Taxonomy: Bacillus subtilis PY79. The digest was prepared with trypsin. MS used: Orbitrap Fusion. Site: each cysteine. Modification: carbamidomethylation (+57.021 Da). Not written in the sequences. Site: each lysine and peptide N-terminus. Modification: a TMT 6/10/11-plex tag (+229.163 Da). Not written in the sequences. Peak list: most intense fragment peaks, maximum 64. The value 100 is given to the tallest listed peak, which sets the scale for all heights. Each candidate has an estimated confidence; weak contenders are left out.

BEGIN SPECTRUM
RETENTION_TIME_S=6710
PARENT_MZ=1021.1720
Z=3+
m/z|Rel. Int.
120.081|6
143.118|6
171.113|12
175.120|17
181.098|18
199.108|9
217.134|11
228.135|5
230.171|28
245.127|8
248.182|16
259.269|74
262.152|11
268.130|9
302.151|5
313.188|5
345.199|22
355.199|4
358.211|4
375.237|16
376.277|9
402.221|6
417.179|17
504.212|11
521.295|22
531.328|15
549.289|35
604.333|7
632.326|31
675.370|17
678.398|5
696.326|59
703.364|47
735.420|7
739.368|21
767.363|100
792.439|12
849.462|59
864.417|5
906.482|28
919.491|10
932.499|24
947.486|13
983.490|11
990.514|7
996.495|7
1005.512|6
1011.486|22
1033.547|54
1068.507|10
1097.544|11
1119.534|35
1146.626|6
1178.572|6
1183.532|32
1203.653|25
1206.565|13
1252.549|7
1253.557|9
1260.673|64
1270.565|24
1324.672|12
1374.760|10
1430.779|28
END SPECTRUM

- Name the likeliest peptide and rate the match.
  DGFM(ox)APFGDSPTVGIGGITM(ox)GGGFGVLSR, probability 99%

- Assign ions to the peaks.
  120.081 immonium F
143.118 internal GI-CO
171.113 internal GI
175.120 y1
181.098 internal PT-H2O
199.108 internal PT
228.135 internal GIG
230.171 intact tag
245.127 y2-NH3
262.152 y2
302.151 internal PFG
345.199 b1
355.199 internal PTVG
358.211 y3-NH3
375.237 y3
402.221 b2
417.179 internal PFGD
504.212 internal PFGDS
521.295 a3
531.328 y5
549.289 b3
632.326 b4-CH4SO
678.398 y6
696.326 b4
703.364 b5-CH4SO
735.420 y7
739.368 a5
767.363 b5
792.439 y8
849.462 y9
864.417 b6
932.499 y10-CH4SO
947.486 b7-CH4SO
983.490 a7
996.495 y10
1011.486 b7
1033.547 y11-CH4SO
1068.507 b8
1097.544 y11
1119.534 b9-CH4SO
1146.626 y12-CH4SO
1183.532 b9
1203.653 y13-CH4SO
1206.565 b10-CH4SO
1252.549 b10-H2O
1253.557 b10-H2O isotope
1260.673 y14-CH4SO
1270.565 b10
1324.672 y14
1430.779 y16-CH4SO

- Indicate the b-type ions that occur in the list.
  b1, b2, b3, b4, b5, b6, b7, b8, b9 and b10.

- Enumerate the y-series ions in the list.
  y1, y2, y3, y5, y6, y7, y8, y9, y10, y11 and y14.